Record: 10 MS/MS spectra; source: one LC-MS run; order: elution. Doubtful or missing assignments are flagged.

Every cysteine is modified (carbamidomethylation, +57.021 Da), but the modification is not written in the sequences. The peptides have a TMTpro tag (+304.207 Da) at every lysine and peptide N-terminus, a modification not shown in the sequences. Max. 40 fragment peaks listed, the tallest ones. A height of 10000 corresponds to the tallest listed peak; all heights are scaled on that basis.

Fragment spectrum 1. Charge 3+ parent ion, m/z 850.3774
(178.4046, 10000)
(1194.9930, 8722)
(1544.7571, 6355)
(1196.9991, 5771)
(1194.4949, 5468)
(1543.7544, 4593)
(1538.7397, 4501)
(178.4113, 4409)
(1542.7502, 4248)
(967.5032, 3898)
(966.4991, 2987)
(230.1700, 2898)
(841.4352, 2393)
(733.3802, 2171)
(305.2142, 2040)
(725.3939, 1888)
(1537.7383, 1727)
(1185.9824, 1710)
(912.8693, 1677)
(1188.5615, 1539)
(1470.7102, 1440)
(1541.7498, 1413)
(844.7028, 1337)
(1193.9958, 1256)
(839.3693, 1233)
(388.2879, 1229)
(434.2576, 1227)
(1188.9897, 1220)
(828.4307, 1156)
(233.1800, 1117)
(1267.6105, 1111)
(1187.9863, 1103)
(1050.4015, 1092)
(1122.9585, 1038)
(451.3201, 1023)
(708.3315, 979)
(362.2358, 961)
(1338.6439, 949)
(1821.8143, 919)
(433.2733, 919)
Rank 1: ENCMYQACPTQDCNK, carrying a sodium ion in place of a proton (+21.982 Da) at an undetermined site (confidence 0.40)
Precursor neutral mass: 2548.110 Da
Peaks accounted for: 305.2142: whole tag, 434.2576: b1, 451.3201: y1, 708.3315: b3, 725.3939: y3, 839.3693: b4, 844.7028: precursor-17^3, 1188.5615: y7

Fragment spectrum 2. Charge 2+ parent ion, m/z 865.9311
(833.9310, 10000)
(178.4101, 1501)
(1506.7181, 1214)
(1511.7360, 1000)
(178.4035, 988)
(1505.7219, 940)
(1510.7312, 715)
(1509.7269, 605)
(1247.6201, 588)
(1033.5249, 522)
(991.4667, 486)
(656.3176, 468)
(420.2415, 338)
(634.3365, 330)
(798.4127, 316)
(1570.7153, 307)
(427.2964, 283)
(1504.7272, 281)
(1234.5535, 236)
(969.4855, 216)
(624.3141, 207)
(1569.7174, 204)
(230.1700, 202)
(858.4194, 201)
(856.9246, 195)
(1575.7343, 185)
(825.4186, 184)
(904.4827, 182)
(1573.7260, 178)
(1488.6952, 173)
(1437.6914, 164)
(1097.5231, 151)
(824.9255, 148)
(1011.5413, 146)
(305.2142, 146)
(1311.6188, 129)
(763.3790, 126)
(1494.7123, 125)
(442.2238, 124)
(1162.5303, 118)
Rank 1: unknown
Precursor neutral mass: 1729.848 Da

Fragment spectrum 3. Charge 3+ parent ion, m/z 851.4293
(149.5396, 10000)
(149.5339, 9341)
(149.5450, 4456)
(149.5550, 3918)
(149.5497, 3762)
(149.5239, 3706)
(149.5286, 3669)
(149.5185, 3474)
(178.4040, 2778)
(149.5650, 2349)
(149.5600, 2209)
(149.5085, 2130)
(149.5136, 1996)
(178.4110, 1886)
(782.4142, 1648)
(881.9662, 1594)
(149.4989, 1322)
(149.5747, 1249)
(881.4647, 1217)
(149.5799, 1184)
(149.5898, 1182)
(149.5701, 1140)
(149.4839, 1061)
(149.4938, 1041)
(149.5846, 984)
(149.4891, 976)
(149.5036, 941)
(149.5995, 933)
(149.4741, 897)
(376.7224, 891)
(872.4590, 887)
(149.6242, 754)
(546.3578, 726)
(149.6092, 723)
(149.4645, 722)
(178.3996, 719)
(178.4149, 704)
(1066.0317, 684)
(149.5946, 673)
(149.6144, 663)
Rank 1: IQHSITAQDHQPTPDSCIIS (confidence 0.55)
Precursor neutral mass: 2551.266 Da
Peaks accounted for: 376.7224: b4-18^2, 546.3578: b2, 782.4142: b11^2, 872.4590: b13-18^2, 881.4647: b13^2, 881.9662: b13^2+i

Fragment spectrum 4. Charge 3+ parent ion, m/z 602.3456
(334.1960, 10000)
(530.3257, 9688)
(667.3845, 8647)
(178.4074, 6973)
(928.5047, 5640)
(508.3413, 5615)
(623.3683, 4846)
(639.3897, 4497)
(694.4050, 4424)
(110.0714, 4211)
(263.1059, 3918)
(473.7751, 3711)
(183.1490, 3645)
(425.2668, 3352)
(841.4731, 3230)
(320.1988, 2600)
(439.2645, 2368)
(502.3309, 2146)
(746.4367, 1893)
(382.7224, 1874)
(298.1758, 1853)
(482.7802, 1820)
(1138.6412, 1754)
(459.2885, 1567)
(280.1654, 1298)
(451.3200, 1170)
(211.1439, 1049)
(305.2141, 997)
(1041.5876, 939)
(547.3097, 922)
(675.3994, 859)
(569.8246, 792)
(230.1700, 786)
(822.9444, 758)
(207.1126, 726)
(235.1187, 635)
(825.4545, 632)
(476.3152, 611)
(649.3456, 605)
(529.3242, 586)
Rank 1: PGAHPLSFADGK (confidence 0.99)
Monoisotopic mass: 1804.0129 Da
Precursor mass error: +1.2 ppm
Precursor neutral mass: 1804.015 Da
Peaks accounted for: 110.0714: imm(H), 183.1490: PL-28 internal, 211.1439: PL internal, 235.1187: HP internal, 280.1654: PLS-18 internal, 298.1758: PLS internal, 305.2141: whole tag, 334.1960: b4^2, 382.7224: b5^2, 439.2645: b6^2, 451.3200: y1, 459.2885: b2, 473.7751: b7-18^2, 482.7802: b7^2, 502.3309: a3, 508.3413: y2, 530.3257: b3, 547.3097: b8-18^2, 569.8246: y8^2, 623.3683: y3, 639.3897: a4, 649.3456: b10^2, 667.3845: b4, 694.4050: y4, 841.4731: y5, 928.5047: y6, 1041.5876: y7, 1138.6412: y8

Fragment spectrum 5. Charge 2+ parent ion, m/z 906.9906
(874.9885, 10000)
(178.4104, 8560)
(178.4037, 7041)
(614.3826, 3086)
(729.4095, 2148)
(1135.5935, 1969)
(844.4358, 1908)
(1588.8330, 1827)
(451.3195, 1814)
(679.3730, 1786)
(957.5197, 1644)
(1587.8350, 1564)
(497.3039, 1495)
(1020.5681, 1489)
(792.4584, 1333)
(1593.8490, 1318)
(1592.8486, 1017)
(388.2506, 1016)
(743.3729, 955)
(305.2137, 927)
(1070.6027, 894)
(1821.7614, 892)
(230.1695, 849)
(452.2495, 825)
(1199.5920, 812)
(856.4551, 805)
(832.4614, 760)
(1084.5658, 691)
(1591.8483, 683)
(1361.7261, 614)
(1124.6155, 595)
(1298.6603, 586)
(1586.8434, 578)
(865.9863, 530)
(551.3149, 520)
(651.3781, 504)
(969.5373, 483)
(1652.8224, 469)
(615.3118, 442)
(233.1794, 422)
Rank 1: M(ox)YQLLDDYK (confidence 0.99)
Monoisotopic mass: 1811.9625 Da
Precursor mass error: +2.3 ppm
Precursor neutral mass: 1811.967 Da
Peaks accounted for: 305.2137: whole tag, 451.3195: y1, 452.2495: b1, 551.3149: b2-64, 614.3826: y2, 615.3118: b2, 679.3730: b3-64, 729.4095: y3, 743.3729: b3, 792.4584: b4-64, 844.4358: y4, 856.4551: b4, 874.9885: precursor-64^2, 957.5197: y5, 969.5373: b5, 1020.5681: b6-64, 1070.6027: y6, 1084.5658: b6, 1135.5935: b7-64, 1199.5920: b7, 1298.6603: b8-64, 1361.7261: y8

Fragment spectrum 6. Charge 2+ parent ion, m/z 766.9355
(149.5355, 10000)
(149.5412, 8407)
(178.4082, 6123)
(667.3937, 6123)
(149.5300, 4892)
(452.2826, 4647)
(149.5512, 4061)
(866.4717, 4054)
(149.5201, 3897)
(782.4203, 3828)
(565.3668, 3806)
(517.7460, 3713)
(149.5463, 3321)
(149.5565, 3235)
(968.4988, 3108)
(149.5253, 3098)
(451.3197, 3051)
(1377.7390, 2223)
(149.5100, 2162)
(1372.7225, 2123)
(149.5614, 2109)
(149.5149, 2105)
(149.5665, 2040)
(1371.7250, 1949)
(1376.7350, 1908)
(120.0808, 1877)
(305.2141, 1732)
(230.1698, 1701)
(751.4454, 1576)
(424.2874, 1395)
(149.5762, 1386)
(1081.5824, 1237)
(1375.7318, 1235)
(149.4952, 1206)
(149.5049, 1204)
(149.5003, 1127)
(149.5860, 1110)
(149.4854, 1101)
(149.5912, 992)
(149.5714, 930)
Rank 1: FIWN(deam)SEK (confidence 0.99)
Monoisotopic mass: 1531.8532 Da
Precursor mass error: +2.1 ppm
Precursor neutral mass: 1531.856 Da
Peaks accounted for: 120.0808: imm(F), 305.2141: whole tag, 424.2874: a1, 451.3197: y1, 452.2826: b1, 565.3668: b2, 667.3937: y3, 751.4454: b3, 782.4203: y4, 866.4717: b4, 968.4988: y5, 1081.5824: y6

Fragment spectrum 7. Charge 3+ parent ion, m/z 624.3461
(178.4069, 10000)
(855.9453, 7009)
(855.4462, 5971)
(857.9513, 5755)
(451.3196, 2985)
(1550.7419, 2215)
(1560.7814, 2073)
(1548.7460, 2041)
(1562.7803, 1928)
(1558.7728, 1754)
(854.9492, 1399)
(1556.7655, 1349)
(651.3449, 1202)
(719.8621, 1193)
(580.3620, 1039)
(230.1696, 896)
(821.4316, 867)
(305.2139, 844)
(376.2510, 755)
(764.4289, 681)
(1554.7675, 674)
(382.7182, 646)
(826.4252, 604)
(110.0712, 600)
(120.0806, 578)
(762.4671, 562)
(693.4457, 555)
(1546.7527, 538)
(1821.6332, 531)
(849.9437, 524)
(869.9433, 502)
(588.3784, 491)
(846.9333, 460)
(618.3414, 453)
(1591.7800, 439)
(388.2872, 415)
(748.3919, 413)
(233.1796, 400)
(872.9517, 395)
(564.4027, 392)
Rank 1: no peptide assigned
Precursor neutral mass: 1870.016 Da

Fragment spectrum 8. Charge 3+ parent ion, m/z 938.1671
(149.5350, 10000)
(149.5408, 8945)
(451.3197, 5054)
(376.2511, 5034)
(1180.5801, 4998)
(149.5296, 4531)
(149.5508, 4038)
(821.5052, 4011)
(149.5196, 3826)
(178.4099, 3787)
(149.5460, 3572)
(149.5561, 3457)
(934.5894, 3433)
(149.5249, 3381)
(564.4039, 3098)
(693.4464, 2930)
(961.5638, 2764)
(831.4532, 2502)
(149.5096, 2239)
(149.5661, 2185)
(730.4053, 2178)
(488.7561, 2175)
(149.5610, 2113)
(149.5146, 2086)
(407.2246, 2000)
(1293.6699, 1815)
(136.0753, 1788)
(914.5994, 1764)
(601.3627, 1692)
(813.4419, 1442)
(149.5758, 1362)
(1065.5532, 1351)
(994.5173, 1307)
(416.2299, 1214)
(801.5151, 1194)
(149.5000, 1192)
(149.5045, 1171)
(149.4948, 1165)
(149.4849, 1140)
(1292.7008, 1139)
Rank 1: APQETYADIGGLDN(deam)QIQEIK (confidence 0.85); alternatively APQETYADIGGLDNQ(deam)IQEIK (confidence 0.10)
Too few site-determining ions to place the modification firmly.
Monoisotopic mass: 2811.4787 Da
Precursor mass error: +0.3 ppm
Precursor neutral mass: 2811.479 Da
Peaks accounted for (first sequence): 136.0753: imm(Y), 376.2511: b1, 451.3197: y1, 564.4039: y2, 601.3627: b3, 693.4464: y3, 730.4053: b4, 813.4419: b5-18, 821.5052: y4, 831.4532: b5, 934.5894: y5, 994.5173: b6, 1065.5532: b7, 1180.5801: b8, 1292.7008: y8, 1293.6699: b9

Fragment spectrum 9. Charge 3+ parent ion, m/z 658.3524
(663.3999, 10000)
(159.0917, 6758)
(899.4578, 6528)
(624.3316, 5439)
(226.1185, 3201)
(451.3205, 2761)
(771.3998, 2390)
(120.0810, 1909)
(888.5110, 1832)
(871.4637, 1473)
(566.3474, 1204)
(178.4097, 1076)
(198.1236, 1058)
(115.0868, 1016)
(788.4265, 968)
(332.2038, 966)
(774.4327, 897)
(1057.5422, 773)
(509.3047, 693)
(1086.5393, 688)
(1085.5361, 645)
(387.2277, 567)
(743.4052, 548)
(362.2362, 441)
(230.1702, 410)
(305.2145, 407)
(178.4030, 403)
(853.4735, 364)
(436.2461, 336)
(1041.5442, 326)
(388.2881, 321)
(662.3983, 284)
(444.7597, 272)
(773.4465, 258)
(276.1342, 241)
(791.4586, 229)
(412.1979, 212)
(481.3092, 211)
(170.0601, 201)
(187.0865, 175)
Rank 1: GFDFQWPQPDK (confidence 0.99)
Monoisotopic mass: 1972.0340 Da
Precursor mass error: +0.7 ppm
Precursor neutral mass: 1972.035 Da
Peaks accounted for: 120.0810: imm(F), 159.0917: imm(W), 198.1236: PQ-28 internal, 226.1185: PQ internal, 276.1342: FQ internal, 305.2145: whole tag, 332.2038: y3^2, 362.2362: b1, 387.2277: y4-18^2, 412.1979: QWP internal, 436.2461: y5-17^2, 444.7597: y5^2, 451.3205: y1, 481.3092: a2, 509.3047: b2, 566.3474: y2, 624.3316: b3, 663.3999: y3, 743.4052: a4, 771.3998: b4, 773.4465: y4-18, 774.4327: y4-17, 791.4586: y4, 871.4637: a5, 888.5110: y5, 899.4578: b5, 1057.5422: a6, 1085.5361: b6, 1086.5393: b6+i

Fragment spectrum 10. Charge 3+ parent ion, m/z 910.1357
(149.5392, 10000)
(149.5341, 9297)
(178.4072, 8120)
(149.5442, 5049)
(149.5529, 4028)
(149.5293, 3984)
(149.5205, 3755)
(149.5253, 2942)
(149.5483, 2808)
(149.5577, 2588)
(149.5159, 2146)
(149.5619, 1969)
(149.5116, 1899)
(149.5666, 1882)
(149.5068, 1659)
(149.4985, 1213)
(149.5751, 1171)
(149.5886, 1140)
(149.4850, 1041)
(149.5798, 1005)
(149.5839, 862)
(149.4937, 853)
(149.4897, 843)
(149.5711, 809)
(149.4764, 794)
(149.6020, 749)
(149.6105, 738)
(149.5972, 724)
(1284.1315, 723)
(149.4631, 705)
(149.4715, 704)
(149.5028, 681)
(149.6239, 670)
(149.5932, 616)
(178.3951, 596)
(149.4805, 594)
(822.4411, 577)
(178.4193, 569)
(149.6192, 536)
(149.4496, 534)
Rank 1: LDTFCGSPPYAAPELFQGK and a sodium ion in place of a proton (+21.982 Da), position not fixed by the fragments (confidence 0.40)
Precursor neutral mass: 2727.385 Da
Peaks accounted for: 822.4411: y12^2

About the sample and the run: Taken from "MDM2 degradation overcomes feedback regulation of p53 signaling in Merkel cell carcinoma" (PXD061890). The sample analysed here came from Homo sapiens. Digestion enzyme: trypsin. Note that the data were acquired on Orbitrap Fusion Lumos with HCD fragmentation.